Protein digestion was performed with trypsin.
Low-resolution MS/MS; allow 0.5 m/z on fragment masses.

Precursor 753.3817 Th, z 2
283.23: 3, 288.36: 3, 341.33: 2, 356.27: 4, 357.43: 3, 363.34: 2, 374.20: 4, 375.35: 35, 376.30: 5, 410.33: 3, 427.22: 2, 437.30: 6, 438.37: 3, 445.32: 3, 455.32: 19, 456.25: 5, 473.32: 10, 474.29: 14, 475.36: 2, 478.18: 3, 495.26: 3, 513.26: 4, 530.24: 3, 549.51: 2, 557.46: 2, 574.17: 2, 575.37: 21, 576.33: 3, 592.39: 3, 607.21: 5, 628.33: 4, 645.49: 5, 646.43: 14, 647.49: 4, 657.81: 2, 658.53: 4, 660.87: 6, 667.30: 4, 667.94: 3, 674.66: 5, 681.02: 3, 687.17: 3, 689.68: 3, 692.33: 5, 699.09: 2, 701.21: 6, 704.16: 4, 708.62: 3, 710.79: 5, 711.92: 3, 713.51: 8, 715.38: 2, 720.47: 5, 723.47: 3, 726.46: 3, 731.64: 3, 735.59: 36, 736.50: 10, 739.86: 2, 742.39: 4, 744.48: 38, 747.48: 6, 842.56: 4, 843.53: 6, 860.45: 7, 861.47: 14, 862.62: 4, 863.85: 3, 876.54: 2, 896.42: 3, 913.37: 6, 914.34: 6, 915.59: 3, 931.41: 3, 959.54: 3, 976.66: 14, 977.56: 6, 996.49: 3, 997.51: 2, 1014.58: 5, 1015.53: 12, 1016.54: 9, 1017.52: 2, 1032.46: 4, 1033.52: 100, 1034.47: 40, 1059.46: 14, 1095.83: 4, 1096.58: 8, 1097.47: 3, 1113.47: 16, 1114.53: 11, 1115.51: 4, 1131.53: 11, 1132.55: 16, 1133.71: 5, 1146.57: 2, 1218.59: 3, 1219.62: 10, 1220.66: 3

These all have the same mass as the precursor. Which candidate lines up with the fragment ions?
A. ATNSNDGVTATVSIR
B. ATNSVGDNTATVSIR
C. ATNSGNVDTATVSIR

B; ATNSVGDNTATVSIR.

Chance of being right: 0.99
Annotated peaks:
* 288.36 = y2
* 356.27 = b4-H2O
* 374.20 = b4
* 375.35 = y3
* 376.30 = y3 isotope
* 445.32 = a5
* 455.32 = b5-H2O
* 473.32 = b5
* 474.29 = y4
* 475.36 = y4 isotope
* 513.26 = b6-NH3
* 530.24 = b6
* 575.37 = y5
* 576.33 = y5 isotope
* 646.43 = y6
* 647.49 = y6 isotope
* 742.39 = b8-NH3
* 744.48 = precursor-H2O++
* 747.48 = y7
* 860.45 = b9
* 861.47 = y8
* 862.62 = y8 isotope
* 913.37 = b10-H2O
* 931.41 = b10
* 976.66 = y9
* 977.56 = y9 isotope
* 1015.53 = y10-H2O or b11-NH3
* 1032.46 = b11
* 1033.52 = y10
* 1034.47 = y10 isotope
* 1113.47 = b12-H2O
* 1131.53 = b12
* 1132.55 = y11
* 1133.71 = y11 isotope
* 1218.59 = b13
* 1219.62 = y12
* 1220.66 = y12 isotope